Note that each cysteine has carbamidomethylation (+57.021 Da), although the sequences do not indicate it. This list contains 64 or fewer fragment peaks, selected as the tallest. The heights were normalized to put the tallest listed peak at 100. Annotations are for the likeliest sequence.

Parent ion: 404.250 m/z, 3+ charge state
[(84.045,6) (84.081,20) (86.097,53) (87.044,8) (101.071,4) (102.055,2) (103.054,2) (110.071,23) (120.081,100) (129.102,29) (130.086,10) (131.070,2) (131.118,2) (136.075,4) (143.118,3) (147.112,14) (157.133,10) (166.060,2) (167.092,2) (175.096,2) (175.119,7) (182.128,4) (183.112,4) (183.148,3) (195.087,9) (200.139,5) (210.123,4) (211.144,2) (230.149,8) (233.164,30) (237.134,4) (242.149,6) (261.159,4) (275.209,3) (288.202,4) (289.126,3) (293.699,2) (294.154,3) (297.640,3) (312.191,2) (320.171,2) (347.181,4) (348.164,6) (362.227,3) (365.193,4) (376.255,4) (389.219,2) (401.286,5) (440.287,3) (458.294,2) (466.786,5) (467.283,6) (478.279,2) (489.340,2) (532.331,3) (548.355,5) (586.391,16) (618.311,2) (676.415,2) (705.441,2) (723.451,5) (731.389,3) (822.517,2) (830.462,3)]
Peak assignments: 147.112 y1 +K, 275.209 y2 +K, 376.255 y3 +T, 489.340 y4 +I, 586.391 y5 +P, 293.699 y5^2+, 723.451 y6 +H, 362.227 y6^2+, 822.517 y7 +V, 532.331 y9^2+ +IQ, 261.159 b2 +FI, 389.219 b3 +Q, 129.102 y1-H2O, 130.086 y1-NH3, 705.441 y6-H2O, 466.786 y8-H2O^2+, 467.283 y8-NH3^2+, 233.164 a2, 183.148 int. PI-CO, 211.144 int. PI, 230.149 int. TK, 237.134 int. VH, 242.149 int. IQ, 312.191 int. PIT, 365.193 int. QVH, 440.287 int. PITK, 478.279 int. IQVH, 84.045 Imm-Q-NH3, 84.081 Imm-K-NH3, 86.097 Imm-L/I, 101.071 Imm-Q, 110.071 Imm-H, 120.081 Imm-F
Peptide call: FIQVHPITKK (confidence 0.99)
Modifications: none; Chemical formula: C58H95N15O13; Calculated mass: 1209.7234 Da; Intensity explained: 76%; Protein match: RNA-binding protein 12 (RBM12, Q9NTZ6); Residues: 499-508; Taxon: Homo sapiens; Neutral mass: 1209.728 Da; Stretches of unproven order: none

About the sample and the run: Material from Homo sapiens was analysed. Sample conditions: material: cultured cells; fraction: HILIC fraction 11. Proteolysis: trypsin. Peptide fragmentation: HCD.